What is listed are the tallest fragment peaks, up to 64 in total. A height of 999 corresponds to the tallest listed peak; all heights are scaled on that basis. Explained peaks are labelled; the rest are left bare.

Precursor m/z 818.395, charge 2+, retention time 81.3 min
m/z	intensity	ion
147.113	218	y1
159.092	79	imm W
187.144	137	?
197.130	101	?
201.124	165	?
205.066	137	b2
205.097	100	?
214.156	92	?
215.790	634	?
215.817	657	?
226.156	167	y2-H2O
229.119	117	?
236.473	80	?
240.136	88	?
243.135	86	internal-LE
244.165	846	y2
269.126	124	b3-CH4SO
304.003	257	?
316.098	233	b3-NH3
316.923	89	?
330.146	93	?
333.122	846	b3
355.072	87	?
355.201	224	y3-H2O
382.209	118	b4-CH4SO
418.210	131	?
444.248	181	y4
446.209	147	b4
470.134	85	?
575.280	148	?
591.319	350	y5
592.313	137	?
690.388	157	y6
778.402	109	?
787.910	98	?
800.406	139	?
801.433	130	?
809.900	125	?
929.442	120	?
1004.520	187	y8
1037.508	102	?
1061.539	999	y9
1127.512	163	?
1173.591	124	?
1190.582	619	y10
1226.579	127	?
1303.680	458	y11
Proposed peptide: M[Oxidation]GQLEGWQVFAEPK
P(correct): 99%
Runners-up: none
PTMs: oxidation on M1; Molecular formula: C74H110N18O22S; Calculated monoisotopic mass: 1634.7763 Da; Share of listed intensity explained: 58%; Bond coverage: 10 of 13

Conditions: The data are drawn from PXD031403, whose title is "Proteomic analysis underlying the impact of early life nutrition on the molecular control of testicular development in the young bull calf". Source species: Bos taurus. Sample details: material: testes parenchyma. Digestion was done with trypsin. Recorded with HCD fragmentation (instrument: Q Exactive).